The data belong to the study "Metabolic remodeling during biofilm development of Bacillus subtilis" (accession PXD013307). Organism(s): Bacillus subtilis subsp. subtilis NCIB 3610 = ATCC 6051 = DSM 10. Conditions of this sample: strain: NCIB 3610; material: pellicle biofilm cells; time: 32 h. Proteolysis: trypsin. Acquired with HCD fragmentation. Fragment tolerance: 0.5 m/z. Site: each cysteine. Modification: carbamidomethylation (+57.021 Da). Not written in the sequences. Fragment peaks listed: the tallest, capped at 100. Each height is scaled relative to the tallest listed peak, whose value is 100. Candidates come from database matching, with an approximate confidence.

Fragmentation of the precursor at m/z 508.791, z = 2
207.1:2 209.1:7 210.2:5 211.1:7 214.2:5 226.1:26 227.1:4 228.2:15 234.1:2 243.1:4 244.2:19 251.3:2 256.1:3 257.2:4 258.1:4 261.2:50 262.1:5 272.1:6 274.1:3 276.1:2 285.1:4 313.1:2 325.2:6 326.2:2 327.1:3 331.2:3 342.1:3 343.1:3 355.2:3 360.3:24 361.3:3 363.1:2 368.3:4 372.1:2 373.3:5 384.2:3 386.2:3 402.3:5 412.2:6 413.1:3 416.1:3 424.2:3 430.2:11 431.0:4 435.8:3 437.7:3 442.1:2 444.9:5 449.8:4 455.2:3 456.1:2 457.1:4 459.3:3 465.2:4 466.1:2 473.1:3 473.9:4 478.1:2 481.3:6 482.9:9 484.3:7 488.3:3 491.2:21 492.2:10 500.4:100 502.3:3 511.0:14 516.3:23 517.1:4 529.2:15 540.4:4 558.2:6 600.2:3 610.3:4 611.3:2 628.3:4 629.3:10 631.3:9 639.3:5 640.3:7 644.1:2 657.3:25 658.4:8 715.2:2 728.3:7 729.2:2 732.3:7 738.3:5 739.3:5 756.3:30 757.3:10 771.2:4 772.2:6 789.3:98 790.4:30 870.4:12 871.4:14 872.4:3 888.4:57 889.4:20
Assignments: b2-NH3 211.1, b2 228.2, y2-NH3 244.2, a3 257.2, y2 261.2, b3 285.1, y3 360.3, y3 iso1 361.3, b4 386.2, y4 459.3, y5 516.3, y5 iso1 517.1, b6 558.2, a7 629.3, y6 631.3, b7-H2O 639.3, b7-NH3 640.3, b7 657.3, b7 iso1 658.4, y7 732.3, b8-H2O 738.3, b8 756.3, b8 iso1 757.3, y8 789.3, y8 iso1 790.4, b9 870.4, y9-NH3 871.4, y9-NH3 iso1 872.4, y9 888.4, y9 iso1 889.4
Assignment: KVGTDGVVNK, confident
Calculated monoisotopic mass: 1015.5662 Da
Explained intensity: 54%
Bond coverage: 9 of 9
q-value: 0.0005
From protein: S-ribosylhomocysteine lyase (luxS, O34667)
Position in protein: 26-35
Taxon: Bacillus subtilis
Termini: one end was not made by the enzyme
Stretches of unproven order: none